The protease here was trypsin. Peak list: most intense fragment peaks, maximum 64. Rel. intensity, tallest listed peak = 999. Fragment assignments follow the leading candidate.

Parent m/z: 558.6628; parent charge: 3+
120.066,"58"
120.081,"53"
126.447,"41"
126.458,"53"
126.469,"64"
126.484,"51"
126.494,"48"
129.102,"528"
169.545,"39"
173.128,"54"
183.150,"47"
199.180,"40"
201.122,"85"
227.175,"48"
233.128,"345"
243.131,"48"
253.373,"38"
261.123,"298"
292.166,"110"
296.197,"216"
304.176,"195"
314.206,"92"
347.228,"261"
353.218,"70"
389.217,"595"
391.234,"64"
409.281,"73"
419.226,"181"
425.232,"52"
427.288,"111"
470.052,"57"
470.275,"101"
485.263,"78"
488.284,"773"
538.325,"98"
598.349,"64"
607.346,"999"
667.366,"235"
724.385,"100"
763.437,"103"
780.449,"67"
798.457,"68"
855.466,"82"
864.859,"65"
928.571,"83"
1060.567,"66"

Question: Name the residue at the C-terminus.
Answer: T = threonine.

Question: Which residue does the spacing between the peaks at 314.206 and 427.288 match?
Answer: Observed 113.082, residue mass 113.084, matched to leucine or isoleucine (L/I).

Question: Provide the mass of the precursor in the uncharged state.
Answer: Mass (neutral) 1672.967 Da, computed as (m/z − 1.00728) × 3.

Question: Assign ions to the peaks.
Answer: 120.066 y1 | 347.228 y3 | 607.346 y5 | 304.176 y5++ | 763.437 y7 | 201.122 b2 | 314.206 b3 | 427.288 b4 | 798.457 b7 | 296.197 b3-H2O | 409.281 b4-H2O | 780.449 b7-H2O | 173.128 a2 | 389.217 internal PYK | 391.234 internal YKV | 488.284 internal VPYK

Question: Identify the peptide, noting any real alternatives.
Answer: ISILLEELGVPYKVT
Match confidence: 0.99